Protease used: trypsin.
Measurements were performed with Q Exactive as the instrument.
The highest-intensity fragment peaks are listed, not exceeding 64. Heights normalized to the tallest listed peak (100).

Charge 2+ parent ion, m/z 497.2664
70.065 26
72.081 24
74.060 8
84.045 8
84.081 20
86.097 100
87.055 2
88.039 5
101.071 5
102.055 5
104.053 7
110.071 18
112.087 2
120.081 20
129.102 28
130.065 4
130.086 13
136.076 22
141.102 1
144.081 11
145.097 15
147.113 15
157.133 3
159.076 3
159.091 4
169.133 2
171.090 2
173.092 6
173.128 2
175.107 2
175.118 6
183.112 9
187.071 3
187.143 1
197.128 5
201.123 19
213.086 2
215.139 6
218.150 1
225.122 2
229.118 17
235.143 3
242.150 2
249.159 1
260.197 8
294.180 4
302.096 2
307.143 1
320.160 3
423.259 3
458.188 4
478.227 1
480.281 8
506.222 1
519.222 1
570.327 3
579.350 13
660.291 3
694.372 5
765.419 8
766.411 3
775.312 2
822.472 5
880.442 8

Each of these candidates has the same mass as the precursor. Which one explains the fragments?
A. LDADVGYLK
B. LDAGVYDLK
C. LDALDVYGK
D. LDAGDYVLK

Answer: A

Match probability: 0.99
Assigned peaks: 147.113 y_1, 260.197 y_2, 423.259 y_3, 480.281 y_4, 579.350 y_5, 694.372 y_6, 765.419 y_7, 880.442 y_8, 229.118 b_2, 129.102 y_1-H2O, 130.086 y_1-NH3, 201.123 a_2, 159.076 internal DA-CO, 187.071 internal DA, 302.096 internal DAD, 320.160 internal VGY, 72.081 imm(V), 84.081 imm(K-NH3), 86.097 imm(L/I), 88.039 imm(D), 136.076 imm(Y)